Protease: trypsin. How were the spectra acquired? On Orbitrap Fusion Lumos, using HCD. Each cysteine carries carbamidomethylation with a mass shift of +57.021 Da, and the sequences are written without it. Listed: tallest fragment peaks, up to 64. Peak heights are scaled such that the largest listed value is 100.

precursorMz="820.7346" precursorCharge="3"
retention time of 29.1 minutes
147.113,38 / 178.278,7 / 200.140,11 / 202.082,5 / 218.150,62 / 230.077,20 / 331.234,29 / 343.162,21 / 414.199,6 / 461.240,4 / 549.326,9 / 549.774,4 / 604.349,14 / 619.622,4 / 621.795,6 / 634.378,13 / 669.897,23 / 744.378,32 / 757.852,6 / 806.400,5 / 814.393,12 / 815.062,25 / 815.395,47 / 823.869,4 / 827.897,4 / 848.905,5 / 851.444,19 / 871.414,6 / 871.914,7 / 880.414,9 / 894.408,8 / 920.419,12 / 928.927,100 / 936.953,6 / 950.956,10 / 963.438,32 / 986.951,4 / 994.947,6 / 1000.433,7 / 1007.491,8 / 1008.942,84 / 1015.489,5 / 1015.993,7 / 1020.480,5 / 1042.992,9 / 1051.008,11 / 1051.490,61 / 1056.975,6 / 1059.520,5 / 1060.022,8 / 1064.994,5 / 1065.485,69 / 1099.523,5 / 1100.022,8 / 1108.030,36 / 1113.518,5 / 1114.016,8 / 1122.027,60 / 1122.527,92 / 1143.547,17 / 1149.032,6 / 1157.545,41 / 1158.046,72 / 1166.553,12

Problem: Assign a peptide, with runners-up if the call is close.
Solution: NDLAETDRGNRLANNSDCILAK (confidence 0.99)

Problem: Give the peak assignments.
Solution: 147.113 (y1) | 200.140 (y2-18) | 202.082 (a2) | 218.150 (y2) | 230.077 (b2) | 331.234 (y3) | 343.162 (b3) | 414.199 (b4) | 604.349 (y5) | 621.795 (b11(2+)) | 744.378 (y20(3+)) | 806.400 (y7) | 815.062 (parent-17(3+)) | 815.395 (parent-17(3+) iso1) | 827.897 (b15(2+)) | 851.444 (y15(2+)) | 871.414 (b16(2+)) | 871.914 (b16(2+) iso1) | 920.419 (b17-17(2+)) | 928.927 (b17(2+)) | 1000.433 (b18-17(2+)) | 1008.942 (b18(2+)) | 1015.489 (y18-17(2+)) | 1015.993 (y18-17(2+) iso1) | 1051.008 (y19-17(2+)) | 1056.975 (b19-17(2+)) | 1059.520 (y19(2+)) | 1060.022 (y19(2+) iso1) | 1065.485 (b19(2+)) | 1113.518 (b20-17(2+)) | 1114.016 (b20-17(2+) iso1) | 1122.027 (b20(2+)) | 1122.527 (b20(2+) iso1) | 1149.032 (b21-17(2+)) | 1157.545 (b21(2+)) | 1158.046 (b21(2+) iso1)